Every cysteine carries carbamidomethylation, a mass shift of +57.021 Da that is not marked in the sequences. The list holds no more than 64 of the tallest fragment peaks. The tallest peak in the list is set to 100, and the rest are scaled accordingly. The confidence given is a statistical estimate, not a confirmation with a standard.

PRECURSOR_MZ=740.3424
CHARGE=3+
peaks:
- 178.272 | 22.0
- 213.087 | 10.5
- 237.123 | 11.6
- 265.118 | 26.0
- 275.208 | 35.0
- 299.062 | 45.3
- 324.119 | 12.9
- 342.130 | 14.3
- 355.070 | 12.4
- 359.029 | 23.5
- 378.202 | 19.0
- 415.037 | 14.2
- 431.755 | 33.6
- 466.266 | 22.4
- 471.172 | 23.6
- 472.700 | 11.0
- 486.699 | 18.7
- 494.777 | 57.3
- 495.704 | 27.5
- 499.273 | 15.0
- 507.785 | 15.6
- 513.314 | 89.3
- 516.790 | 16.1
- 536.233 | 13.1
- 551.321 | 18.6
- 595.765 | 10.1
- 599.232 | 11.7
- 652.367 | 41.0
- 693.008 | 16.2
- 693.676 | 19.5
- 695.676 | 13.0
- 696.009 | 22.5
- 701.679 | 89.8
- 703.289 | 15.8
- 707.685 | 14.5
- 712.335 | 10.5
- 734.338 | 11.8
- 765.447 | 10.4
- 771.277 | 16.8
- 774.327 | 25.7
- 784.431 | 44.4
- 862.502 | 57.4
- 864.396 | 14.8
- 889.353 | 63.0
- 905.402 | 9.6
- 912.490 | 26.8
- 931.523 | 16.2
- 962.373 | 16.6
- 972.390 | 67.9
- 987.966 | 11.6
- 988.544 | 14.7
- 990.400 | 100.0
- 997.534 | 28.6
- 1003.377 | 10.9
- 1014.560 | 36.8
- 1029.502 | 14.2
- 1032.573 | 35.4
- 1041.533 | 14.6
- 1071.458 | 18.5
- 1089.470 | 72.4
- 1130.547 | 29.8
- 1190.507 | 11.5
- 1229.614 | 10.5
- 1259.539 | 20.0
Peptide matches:
#1 KGDEESGADTVTS(ph)PITFEKK: 0.99
Bonds covered: 11 of 19
Measured neutral mass: 2218.005 Da
What each peak is: 275.21 y2 | 551.32 y4 | 652.37 y5 | 765.45 y6 | 862.50 y7 | 431.76 y7 2+ | 1029.50 y8 | 1130.55 y9 | 1229.61 y10 | 703.29 b7 | 774.33 b8 | 889.35 b9 | 990.40 b10 | 495.70 b10 2+ | 1089.47 b11 | 1190.51 b12 | 595.77 b12 2+ | 931.52 y8-H3PO4 | 466.27 y8-H3PO4 2+ | 1032.57 y9-H3PO4 | 516.79 y9-H3PO4 2+ | 972.39 b10-H2O | 486.70 b10-H2O 2+ | 1071.46 b11-H2O | 536.23 b11-H2O 2+ | 1259.54 b13-H3PO4 | 987.97 b19-H3PO4 2+ | 707.69 parent-H3PO4 3+ | 734.34 parent-H2O 3+

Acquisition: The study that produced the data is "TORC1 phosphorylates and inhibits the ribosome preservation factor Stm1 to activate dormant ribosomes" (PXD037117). Species in the dataset: Saccharomyces cerevisiae and Homo sapiens. Sample conditions: extract: phosphopeptides (Fe(III)-IMAC enrichment). Analysis was carried out on Orbitrap Fusion Lumos.